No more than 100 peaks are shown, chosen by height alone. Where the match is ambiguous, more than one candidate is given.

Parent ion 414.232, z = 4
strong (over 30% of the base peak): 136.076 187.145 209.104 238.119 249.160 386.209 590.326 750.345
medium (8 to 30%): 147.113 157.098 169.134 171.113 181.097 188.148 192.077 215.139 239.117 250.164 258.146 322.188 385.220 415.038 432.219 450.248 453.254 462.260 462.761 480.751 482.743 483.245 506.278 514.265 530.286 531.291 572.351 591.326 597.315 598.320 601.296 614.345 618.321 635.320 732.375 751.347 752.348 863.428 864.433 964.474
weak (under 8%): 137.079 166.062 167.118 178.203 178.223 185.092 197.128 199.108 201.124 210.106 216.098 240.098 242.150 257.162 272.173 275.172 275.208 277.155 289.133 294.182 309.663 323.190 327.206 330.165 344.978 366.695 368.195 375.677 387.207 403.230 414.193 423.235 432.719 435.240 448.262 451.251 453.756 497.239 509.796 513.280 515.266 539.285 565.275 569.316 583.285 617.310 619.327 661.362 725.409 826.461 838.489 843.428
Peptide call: AHIQFKPTLSQQQK
Assignment confidence: very strong, 99%
Modified residues: none; Elemental formula: C74H120N22O21; Explained intensity: 27%; Backbone bonds with an ion: 10 of 13; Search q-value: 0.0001; Order taken from the database: A1-H2, P7-T8, S10-Q11
Ions assigned: 147.11 y1 | 209.10 b2 | 210.11 b2 13C | 257.16 y2-H2O | 258.15 y2-NH3 | 275.17 y2 | 309.66 y5^2+ | 322.19 b3 | 323.19 b3 13C | 385.22 y3-H2O | 403.23 y3 | 450.25 b4 | 451.25 b4 13C | 453.25 b8-H2O^2+ | 453.76 b8-H2O^2+ 13C | 462.26 b8^2+ | 462.76 b8^2+ 13C | 509.80 b9-H2O^2+ | 513.28 y4-H2O | 514.27 y4-NH3 | 515.27 y4-NH3 13C | 569.32 a5 | 597.32 b5 | 598.32 b5 13C | 601.30 y5-NH3 | 618.32 y5 | 619.33 y5 13C | 725.41 b6
Likely also present: YITLDEAC(cam)KK, 3+, precursor 414.21. Ions: 275.21 y2 | 277.16 b2 | 435.24 y3 | 506.28 y4 | 635.32 y5 | 750.35 y6 | 863.43 y7 | 964.47 y8

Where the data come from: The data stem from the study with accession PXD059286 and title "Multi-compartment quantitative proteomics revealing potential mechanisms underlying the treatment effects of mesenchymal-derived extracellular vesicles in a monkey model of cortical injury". Species: Macaca mulatta. Proteolytic enzyme: trypsin. Acquisition details: instrument Orbitrap Fusion Lumos, fragmentation HCD.